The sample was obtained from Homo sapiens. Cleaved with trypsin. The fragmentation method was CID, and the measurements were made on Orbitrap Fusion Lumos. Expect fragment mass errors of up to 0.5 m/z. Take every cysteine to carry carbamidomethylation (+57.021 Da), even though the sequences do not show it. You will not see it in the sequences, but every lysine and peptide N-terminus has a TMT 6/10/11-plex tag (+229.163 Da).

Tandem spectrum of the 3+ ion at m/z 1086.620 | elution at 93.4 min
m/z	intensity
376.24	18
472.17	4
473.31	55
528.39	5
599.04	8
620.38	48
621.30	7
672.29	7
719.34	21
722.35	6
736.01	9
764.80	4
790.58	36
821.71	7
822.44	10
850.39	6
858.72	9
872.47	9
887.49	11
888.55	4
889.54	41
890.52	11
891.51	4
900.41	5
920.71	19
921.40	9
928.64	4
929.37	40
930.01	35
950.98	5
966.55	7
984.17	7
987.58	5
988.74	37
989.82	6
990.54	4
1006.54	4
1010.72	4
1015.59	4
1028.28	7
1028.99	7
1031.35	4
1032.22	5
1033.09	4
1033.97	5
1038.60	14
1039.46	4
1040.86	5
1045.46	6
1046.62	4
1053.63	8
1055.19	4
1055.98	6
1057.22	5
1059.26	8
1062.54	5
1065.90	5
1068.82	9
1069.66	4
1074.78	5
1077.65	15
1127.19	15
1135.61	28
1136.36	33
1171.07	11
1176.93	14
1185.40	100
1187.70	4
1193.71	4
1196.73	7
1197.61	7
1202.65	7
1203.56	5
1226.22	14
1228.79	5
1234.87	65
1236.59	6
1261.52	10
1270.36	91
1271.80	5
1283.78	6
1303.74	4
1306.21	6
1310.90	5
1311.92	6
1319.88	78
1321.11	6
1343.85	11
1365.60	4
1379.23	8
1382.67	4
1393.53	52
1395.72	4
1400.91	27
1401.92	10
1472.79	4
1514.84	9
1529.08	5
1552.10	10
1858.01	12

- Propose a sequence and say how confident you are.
  EGNKPVLFQGNTNPTDVVVAVFPK [0.99]

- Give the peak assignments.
  376.24 -> y1, 473.31 -> y2, 599.04 -> b7^2, 620.38 -> y3, 621.30 -> y3 iso1, 719.34 -> y4, 790.58 -> y5, 822.44 -> b11^2, 872.47 -> b12^2, 887.49 -> b4, 888.55 -> b4 iso1, 889.54 -> y6, 890.52 -> y6 iso1, 920.71 -> b13-18^2, 929.37 -> b13^2, 966.55 -> b5-18, 988.74 -> y7, 989.82 -> y7 iso1, 1135.61 -> b17^2, 1185.40 -> b18^2, 1196.73 -> b7, 1202.65 -> y9, 1203.56 -> y9 iso1, 1234.87 -> b19^2, 1261.52 -> b20-18^2 or b20-17^2, 1270.36 -> b20^2, 1303.74 -> y10, 1319.88 -> b21^2, 1343.85 -> b8, 1393.53 -> b22^2, 1400.91 -> y11, 1401.92 -> y11 iso1, 1514.84 -> y12, 1858.01 -> b13

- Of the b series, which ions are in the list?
  b4, b7, b8, b11, b12, b13, b17, b18, b19, b20, b21 and b22.